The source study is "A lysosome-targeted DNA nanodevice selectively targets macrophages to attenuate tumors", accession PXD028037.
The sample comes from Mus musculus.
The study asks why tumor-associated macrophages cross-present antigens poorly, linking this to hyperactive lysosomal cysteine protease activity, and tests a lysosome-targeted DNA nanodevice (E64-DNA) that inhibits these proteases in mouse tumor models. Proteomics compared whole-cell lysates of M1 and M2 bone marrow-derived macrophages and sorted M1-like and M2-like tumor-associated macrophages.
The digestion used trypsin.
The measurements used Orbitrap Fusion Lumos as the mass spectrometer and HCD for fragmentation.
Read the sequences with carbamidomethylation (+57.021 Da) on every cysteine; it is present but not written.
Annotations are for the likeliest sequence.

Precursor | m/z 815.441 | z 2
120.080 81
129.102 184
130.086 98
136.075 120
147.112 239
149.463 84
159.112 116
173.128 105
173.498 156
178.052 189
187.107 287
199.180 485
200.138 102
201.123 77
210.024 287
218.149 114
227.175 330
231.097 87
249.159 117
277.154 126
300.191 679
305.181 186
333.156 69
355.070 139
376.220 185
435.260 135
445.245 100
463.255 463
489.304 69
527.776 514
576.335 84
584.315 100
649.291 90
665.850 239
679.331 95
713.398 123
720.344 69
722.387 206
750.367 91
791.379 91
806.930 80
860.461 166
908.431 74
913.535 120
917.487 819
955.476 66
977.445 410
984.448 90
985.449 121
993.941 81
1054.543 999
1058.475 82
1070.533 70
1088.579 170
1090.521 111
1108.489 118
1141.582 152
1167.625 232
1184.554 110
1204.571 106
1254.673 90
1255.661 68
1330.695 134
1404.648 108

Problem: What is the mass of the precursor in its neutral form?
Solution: In daltons, 1628.867, from (m/z − 1.00728) × 2.

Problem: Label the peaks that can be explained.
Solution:
129.102 y1-H2O
130.086 y1-NH3
136.075 immonium Y
147.112 y1
159.112 a2
187.107 b2
200.138 y2-H2O
201.123 y2-NH3
218.149 y2
249.159 internal-IY-CO
277.154 internal-IY
300.191 b3
305.181 y3
376.220 y4
435.260 a4
445.245 b4-H2O
463.255 b4
489.304 y5
527.776 y11++
576.335 b5
584.315 y12++
665.850 y13++
713.398 b6
722.387 y14++
806.930 parent-NH3++
860.461 y9
917.487 y10
1054.543 y11
1070.533 b10
1141.582 b11
1167.625 y12
1254.673 b12
1330.695 y13

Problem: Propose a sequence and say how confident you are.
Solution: SVIYIHGGGWALASAK
Match probability: 0.99

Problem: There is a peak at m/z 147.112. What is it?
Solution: m/z 147.112: y1, the last residue (K), charge 1+.

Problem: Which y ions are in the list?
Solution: y1, y2, y3, y4, y5, y9, y10, y11, y12, y13 and y14.

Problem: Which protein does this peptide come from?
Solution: Neutral cholesterol ester hydrolase 1 (Nceh1, Q8BLF1), residues 108 to 123.